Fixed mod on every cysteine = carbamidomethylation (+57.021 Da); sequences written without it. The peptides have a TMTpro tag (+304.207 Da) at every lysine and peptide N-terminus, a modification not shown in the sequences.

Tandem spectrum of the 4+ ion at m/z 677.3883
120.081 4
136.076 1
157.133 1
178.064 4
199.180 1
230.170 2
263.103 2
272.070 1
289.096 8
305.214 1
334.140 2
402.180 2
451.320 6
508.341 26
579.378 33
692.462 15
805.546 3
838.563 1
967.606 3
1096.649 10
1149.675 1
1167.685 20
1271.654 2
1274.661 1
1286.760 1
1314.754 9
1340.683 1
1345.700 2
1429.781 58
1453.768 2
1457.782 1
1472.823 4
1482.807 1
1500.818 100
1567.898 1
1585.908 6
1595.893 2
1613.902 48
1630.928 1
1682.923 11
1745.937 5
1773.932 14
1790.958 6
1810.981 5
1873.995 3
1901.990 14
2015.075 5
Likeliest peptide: TKEEAFDAICQLIAGK
Assignment confidence: 99%
Modifications: only the fixed ones
Formula: C102[13C]21H203N23[15N]6O35S
Theoretical neutral mass: 2705.5244 Da
Intensity explained: 90%
Source protein: Tubulin polymerization-promoting protein family member 3 (Tppp3, Q5PPN5)
Location: 91-106
Precursor neutral mass: 2705.524 Da
Order not shown by the fragments: T1-K2
Peak labels: 451.320: y1, 508.341: y2, 579.378: y3, 692.462: y4, 805.546: y5, 838.563: b2, 967.606: b3, 1096.649: b4, 1167.685: b5, 1314.754: b6, 1429.781: b7, 1500.818: b8, 1613.902: b9, 1773.932: b10, 1901.990: b11, 2015.075: b12, 1149.675: b5-H2O, 1482.807: b8-H2O, 1595.893: b9-H2O, 1286.760: a6, 1472.823: a8, 1585.908: a9, 1745.937: a10, 1873.995: a11, 263.103: int(FD), 289.096: int(CQ), 334.140: int(AFD), 402.180: int(ICQ), 120.081: imm F, 305.214: intact tag

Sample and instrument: Species of origin: Rattus norvegicus. Experimental condition: material: hippocampus; time: young adult (8 weeks old at start); tmt mix: ethanol gavage and water gavage rats; fraction: 17. Protease used: trypsin. Recorded on Q Exactive HF.